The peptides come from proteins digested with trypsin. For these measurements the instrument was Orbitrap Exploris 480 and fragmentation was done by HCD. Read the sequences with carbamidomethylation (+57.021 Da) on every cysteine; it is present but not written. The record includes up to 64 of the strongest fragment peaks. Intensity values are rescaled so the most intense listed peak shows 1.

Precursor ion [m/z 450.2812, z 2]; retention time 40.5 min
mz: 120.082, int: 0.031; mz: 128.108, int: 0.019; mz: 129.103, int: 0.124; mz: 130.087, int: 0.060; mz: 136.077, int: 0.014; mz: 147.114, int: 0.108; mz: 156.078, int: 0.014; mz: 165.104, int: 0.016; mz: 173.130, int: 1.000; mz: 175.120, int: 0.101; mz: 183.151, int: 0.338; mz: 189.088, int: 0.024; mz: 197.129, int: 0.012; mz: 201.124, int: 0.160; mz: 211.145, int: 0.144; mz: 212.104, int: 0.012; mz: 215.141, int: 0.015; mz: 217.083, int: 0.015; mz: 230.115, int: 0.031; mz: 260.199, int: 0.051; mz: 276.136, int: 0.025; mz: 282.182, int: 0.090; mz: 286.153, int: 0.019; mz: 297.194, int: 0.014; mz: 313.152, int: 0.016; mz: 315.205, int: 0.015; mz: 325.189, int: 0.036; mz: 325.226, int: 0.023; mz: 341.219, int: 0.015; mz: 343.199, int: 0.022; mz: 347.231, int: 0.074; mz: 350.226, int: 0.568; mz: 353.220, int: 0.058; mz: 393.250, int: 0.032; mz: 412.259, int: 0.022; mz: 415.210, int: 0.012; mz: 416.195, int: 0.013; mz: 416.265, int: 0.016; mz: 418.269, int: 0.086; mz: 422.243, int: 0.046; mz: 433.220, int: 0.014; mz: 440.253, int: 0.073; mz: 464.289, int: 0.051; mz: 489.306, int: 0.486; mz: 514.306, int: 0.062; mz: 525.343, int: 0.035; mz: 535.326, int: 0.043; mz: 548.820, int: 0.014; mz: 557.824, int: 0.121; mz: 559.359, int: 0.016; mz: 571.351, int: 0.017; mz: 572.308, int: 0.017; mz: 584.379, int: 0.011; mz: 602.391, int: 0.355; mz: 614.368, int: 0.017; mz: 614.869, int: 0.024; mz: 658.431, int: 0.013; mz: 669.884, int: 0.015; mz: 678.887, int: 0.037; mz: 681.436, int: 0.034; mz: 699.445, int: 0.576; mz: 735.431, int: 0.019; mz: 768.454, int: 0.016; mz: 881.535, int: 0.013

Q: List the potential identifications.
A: SLPLAASLK - very high

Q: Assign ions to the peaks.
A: a2 at 173.130 | y7 at 699.445 | y7^2 at 350.226 | y5 at 489.306 | y6 at 602.391 | int. LP-28 at 183.151 | b2 at 201.124 | int. LP at 211.145 | y1-18 at 129.103 | y1 at 147.114 | int. PLA at 282.182 | y4 at 418.269 | y3 at 347.231 | int. PLAAS at 440.253 | y1-17 at 130.087 | int. PLAA at 353.220 | y2 at 260.199 | b5-18 at 464.289 | b6-18 at 535.326 | y7-18 at 681.436 | b4-18 at 393.250 | int. AAS at 230.115 | int. LAAS at 343.199 | y7-18^2 at 341.219 | int. AAS-18 at 212.104 | y6-18 at 584.379

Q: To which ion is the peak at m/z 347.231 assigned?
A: That peak, m/z 347.231, is y3: the last 3 residues (SLK), charge 1+.

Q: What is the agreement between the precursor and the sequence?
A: The calculated m/z comes out at 450.2817, for an error of -1.0 ppm.

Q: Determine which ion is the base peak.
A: The identity of the m/z 173.130 peak is a2: the first 2 residues (SL), charge 1+, minus CO.

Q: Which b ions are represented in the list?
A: b2.